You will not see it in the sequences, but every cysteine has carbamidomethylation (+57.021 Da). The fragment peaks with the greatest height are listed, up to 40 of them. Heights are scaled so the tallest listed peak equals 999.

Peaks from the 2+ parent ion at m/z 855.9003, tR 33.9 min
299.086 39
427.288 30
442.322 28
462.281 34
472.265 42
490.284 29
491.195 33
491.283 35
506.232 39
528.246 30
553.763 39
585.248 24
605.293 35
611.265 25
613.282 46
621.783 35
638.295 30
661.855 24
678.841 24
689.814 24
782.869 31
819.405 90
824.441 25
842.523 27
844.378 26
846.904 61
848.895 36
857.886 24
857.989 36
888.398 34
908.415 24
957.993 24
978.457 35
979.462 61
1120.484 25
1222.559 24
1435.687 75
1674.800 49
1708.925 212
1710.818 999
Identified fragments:
b4-H2O	472.265
y8^2	553.763
b5	605.293
y9^2	611.265
prec-H2O^2	846.904
y7	978.457
y11	1435.687
prec	1710.818
Peptide: FQTLDQCLTHEYR, fairly high
Modified residues: only the fixed ones
Formula: C74H111N21O24S
Precursor error: +1.7 ppm
Bond coverage: 4 of 12
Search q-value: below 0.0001
Neutral mass: 1709.786 Da

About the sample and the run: The biological source of the sample is Arabidopsis thaliana. Sample conditions: material: seedlings; time: 10 days; extract: anti-GFP immunoprecipitation. The sample was digested using trypsin. Which instrument and fragmentation? timsTOF Pro and CID.